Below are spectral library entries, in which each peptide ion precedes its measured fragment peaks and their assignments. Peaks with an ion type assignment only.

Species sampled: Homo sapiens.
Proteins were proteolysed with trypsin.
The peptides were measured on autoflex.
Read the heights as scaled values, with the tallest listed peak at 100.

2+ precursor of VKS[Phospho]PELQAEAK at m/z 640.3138
265.059: 5 internal S[Phospho]P
395.165: 9 b3
418.224: 8 y4
434.224: 5 y8-H2O^2
477.748: 12 y9-H3PO4^2
507.180: 6 internal S[Phospho]PEL
526.734: 10 y9^2
541.791: 12 y10-H3PO4^2
590.785: 23 y10^2
591.284: 25 y10^2+i
591.326: 95 prec-H3PO4^2
659.368: 16 y6
885.464: 100 y8
954.482: 56 y9-H3PO4
1052.470: 26 y9
1062.497: 15 b9
Probability correct: 0.99

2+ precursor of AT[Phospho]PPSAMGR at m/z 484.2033
209.097: 2 y4-NH3^2
309.654: 2 y6^2
346.156: 2 y3-NH3
358.179: 19 y7^2
399.698: 4 y8-H3PO4^2
435.216: 49 prec-H3PO4^2
521.252: 8 y5
600.288: 2 y6-H2O
618.300: 100 y6
715.353: 29 y7
Probability correct: 0.99